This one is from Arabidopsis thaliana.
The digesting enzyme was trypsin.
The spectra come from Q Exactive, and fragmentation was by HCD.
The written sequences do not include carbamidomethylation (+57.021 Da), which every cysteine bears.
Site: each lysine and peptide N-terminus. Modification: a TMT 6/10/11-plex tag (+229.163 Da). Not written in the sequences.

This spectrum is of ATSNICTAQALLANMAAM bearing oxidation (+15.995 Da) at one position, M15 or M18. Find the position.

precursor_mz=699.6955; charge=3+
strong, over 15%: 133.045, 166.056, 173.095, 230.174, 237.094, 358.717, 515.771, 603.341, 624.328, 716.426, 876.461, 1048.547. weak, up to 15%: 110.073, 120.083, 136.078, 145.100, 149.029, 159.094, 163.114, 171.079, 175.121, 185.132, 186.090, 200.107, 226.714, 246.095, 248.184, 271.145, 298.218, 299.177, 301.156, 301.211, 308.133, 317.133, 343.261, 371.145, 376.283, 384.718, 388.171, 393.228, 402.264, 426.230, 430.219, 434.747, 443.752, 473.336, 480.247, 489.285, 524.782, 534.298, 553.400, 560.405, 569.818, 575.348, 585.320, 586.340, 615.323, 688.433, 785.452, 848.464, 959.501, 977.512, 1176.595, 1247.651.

Result: site M18, ATSNICTAQALLANMAAM[+15.9949]. Putting the modification on M18 matches y1 at 166.056, y2 at 237.094 and y3 at 308.133; putting it on M15 does not.

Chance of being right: 0.99
Ions assigned: imm C(cam) at 133.05, y1 at 166.06, y2-CH4SO at 173.10, int AL at 185.13, int AN at 186.09, int AQ at 200.11, intact tag at 230.17, y2 at 237.09, int NM at 246.10, int AQA at 271.15, int ALL at 298.22, int LAN at 299.18, int TAQ at 301.16, b1 at 301.21, y3 at 308.13, int ANM at 317.13, int NIC at 388.17, b2 at 402.26, int LANM at 430.22, a4 at 575.35, b4 at 603.34, a5 at 688.43, b5 at 716.43, a6 at 848.46, b6 at 876.46, b7-H2O at 959.50, b7 at 977.51, b8 at 1048.55, b10 at 1247.65